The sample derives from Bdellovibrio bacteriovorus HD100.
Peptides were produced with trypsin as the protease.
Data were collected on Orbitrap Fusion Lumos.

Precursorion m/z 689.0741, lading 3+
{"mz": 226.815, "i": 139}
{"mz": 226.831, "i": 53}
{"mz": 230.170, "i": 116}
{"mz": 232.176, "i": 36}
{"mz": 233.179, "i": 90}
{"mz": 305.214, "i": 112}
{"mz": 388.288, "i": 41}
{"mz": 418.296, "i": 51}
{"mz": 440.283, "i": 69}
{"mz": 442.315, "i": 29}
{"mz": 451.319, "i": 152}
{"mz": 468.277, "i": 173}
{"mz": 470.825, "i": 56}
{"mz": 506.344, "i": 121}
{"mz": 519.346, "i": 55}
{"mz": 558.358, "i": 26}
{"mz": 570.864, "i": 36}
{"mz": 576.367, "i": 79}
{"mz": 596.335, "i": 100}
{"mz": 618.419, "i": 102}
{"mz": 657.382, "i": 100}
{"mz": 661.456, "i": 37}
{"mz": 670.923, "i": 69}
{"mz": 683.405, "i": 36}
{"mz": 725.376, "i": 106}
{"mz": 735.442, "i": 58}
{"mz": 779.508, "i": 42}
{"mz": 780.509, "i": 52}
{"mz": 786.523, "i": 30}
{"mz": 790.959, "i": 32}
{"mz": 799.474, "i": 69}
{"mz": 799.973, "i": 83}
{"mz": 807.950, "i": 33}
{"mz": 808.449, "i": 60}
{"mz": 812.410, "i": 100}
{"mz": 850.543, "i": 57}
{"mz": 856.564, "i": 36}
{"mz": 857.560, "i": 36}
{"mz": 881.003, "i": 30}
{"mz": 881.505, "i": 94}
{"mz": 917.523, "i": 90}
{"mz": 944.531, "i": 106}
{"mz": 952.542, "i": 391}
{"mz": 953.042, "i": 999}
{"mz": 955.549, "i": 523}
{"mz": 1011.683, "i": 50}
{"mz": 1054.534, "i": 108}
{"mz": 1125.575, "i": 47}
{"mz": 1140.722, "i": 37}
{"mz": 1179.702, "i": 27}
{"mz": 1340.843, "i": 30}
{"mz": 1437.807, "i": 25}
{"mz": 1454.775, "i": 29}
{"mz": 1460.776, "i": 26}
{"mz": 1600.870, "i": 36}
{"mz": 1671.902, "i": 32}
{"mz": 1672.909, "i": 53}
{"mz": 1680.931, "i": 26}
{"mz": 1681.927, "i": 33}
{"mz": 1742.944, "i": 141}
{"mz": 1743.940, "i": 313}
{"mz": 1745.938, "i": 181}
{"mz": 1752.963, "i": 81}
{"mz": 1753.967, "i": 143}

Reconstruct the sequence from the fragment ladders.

Taking the precursor at m/z 689.0741 with its charge of 3+, we get a neutral mass of 2064.200 Da.

For the y series, read from the C-terminus and start from water plus a proton (19.018):
y1 451.319: +432.301 = K(+304.21)
y? 1011.683: +560.364 = a gap that fits K(+304.21) + Q (order open)
y? 1140.722: +129.039 = E
y? 1340.843: +200.121 = a gap that fits L/I + S, or T + V (order open)
From the last y ion to the intact peptide (MH+): 724.36 = a gap (residues unknown)

b ladder from the N-terminus, baseline proton = 1.007:
b1 468.277: +467.270 = Y with the terminal +304.21
b2 596.335: +128.058 = Q
b3 725.376: +129.041 = E
b4 812.410: +87.034 = S
b6 1054.534: +242.124 = a gap that fits E + L/I (order open)
b7 1125.575: +71.041 = A
The whole peptide (MH+ - H2O) lies 921.62 above the last b ion, matching a gap (residues unknown)

From b 812.410, y 1140.722 and the neutral mass: 113.08 = L/I
From b 1125.575, y 451.319 and the neutral mass: 489.32 = a gap that fits G + K(+304.21) (order open)

Sequence with mass gaps: (tmtpro)-YQESLEA<489.32>K(tmtpro). L stands for leucine or isoleucine, which have the same mass.

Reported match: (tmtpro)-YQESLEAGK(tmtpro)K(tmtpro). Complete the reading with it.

GK(tmtpro) accounts for the 489.32 gap (calc. 489.324).
Peptide mass: 2064.204 Da (calculated).

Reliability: 0.99
What each peak is: 305.214 (whole tag), 440.283 (a1), 442.315 (y2 2+), 451.319 (y1), 468.277 (b1), 470.825 (y3 2+), 506.344 (y4 2+), 570.864 (y5 2+), 596.335 (b2), 670.923 (y7 2+), 683.405 (parent-NH3 3+), 725.376 (b3), 735.442 (y8 2+), 790.959 (y9-NH3 2+), 799.474 (y9 2+), 799.973 (y9 2+ 13C), 807.950 (b9 2+), 808.449 (b9 2+ 13C), 812.410 (b4), 1011.683 (y4), 1054.534 (b6), 1125.575 (b7), 1140.722 (y5), 1340.843 (y7)